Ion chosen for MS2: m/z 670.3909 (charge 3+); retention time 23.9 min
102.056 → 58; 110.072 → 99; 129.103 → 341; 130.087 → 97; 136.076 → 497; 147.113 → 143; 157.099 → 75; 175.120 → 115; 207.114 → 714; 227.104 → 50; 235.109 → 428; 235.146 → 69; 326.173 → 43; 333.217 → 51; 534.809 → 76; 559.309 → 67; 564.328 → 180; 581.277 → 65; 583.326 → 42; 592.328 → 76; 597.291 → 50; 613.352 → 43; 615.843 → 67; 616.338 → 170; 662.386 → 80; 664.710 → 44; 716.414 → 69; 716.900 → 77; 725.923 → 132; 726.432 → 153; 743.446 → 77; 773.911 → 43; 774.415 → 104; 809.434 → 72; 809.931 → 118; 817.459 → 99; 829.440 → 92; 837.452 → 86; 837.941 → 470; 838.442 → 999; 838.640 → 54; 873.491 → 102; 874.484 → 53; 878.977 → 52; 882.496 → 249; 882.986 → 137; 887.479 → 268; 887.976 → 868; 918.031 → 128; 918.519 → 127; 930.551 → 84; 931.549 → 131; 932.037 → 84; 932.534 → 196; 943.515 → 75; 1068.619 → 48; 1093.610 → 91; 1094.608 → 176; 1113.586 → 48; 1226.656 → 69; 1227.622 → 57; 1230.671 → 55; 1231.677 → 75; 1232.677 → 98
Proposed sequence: VLLARAEEARDILPESVK, uncertain, 60% / other, uncertain, 40%
Neutral mass: 2008.151 Da
Fragment matches:
102.056 → 58 <immonium E>; 110.072 → 99 <unassigned>; 129.103 → 341 <y1-18>; 130.087 → 97 <y1-17>; 136.076 → 497 <unassigned>; 147.113 → 143 <y1>; 157.099 → 75 <unassigned>; 175.120 → 115 <unassigned>; 207.114 → 714 <unassigned>; 227.104 → 50 <unassigned>; 235.109 → 428 <unassigned>; 235.146 → 69 <unassigned>; 326.173 → 43 <unassigned>; 333.217 → 51 <y3>; 534.809 → 76 <unassigned>; 559.309 → 67 <y5>; 564.328 → 180 <y10(2+)>; 581.277 → 65 <unassigned>; 583.326 → 42 <unassigned>; 592.328 → 76 <unassigned>; 597.291 → 50 <unassigned>; 613.352 → 43 <unassigned>; 615.843 → 67 <unassigned>; 616.338 → 170 <unassigned>; 662.386 → 80 <unassigned>; 664.710 → 44 <precursor-17(3+)>; 716.414 → 69 <unassigned>; 716.900 → 77 <unassigned>; 725.923 → 132 <b13(2+)>; 726.432 → 153 <unassigned>; 743.446 → 77 <unassigned>; 773.911 → 43 <unassigned>; 774.415 → 104 <unassigned>; 809.434 → 72 <unassigned>; 809.931 → 118 <unassigned>; 817.459 → 99 <unassigned>; 829.440 → 92 <unassigned>; 837.452 → 86 <unassigned>; 837.941 → 470 <unassigned>; 838.442 → 999 <unassigned>; 838.640 → 54 <unassigned>; 873.491 → 102 <b16-18(2+)>; 874.484 → 53 <unassigned>; 878.977 → 52 <unassigned>; 882.496 → 249 <b8>; 882.986 → 137 <unassigned>; 887.479 → 268 <unassigned>; 887.976 → 868 <unassigned>; 918.031 → 128 <unassigned>; 918.519 → 127 <unassigned>; 930.551 → 84 <unassigned>; 931.549 → 131 <unassigned>; 932.037 → 84 <b17(2+)>; 932.534 → 196 <unassigned>; 943.515 → 75 <unassigned>; 1068.619 → 48 <unassigned>; 1093.610 → 91 <unassigned>; 1094.608 → 176 <unassigned>; 1113.586 → 48 <unassigned>; 1226.656 → 69 <unassigned>; 1227.622 → 57 <unassigned>; 1230.671 → 55 <unassigned>; 1231.677 → 75 <unassigned>; 1232.677 → 98 <unassigned>

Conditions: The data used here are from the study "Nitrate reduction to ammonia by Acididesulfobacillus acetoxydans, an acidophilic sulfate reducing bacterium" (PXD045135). Sample from Acididesulfobacillus acetoxydans. The digest was prepared with trypsin. Acquisition details: instrument Orbitrap Exploris 480, fragmentation HCD.